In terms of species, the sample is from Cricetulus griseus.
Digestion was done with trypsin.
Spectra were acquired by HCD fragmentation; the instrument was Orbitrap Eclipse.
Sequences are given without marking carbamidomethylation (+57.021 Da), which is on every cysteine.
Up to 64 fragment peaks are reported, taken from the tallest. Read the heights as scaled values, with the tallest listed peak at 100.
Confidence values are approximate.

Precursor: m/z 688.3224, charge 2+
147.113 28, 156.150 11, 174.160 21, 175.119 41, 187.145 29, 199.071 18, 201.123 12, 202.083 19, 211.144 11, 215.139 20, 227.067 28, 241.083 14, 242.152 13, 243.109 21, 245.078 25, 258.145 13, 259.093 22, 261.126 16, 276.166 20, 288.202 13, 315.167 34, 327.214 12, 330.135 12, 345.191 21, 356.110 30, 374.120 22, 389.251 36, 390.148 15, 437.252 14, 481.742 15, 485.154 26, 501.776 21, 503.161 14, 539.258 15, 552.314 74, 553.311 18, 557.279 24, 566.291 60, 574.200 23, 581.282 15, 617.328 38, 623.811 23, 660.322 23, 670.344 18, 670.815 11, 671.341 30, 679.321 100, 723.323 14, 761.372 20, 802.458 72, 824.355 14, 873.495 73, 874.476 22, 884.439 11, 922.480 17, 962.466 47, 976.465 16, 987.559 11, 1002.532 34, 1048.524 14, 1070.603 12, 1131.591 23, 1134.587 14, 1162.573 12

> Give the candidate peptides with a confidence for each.
EDEEALHYLTR
Match confidence: confident

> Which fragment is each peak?
y1	175.119
int. LT-CO	187.145
int. LT	215.139
b2-H2O	227.067
int. EE-H2O	241.083
b2	245.078
int. EE	259.093
y2	276.166
y5^2	345.191
b3-H2O	356.110
b3	374.120
y3	389.251
y7^2	437.252
b4-H2O	485.154
y8^2	501.776
b4	503.161
y4	552.314
y9-H2O^2	557.279
y9^2	566.291
b5	574.200
y10^2	623.811
precursor-H2O^2	679.321
y6	802.458
b7	824.355
y7	873.495
y8	1002.532
y9	1131.591

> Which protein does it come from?
Protein SET (LOC100756057, A0A9J7JCQ1), residues 183 to 193 (shared; other genes: 7).

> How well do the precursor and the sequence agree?
Calculation gives m/z 688.3281, hence an error of -8.2 ppm.

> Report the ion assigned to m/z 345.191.
m/z 345.191, ion y5^2, the last 5 residues (HYLTR), charge 2+.

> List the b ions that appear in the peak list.
b2, b3, b4, b5 and b7.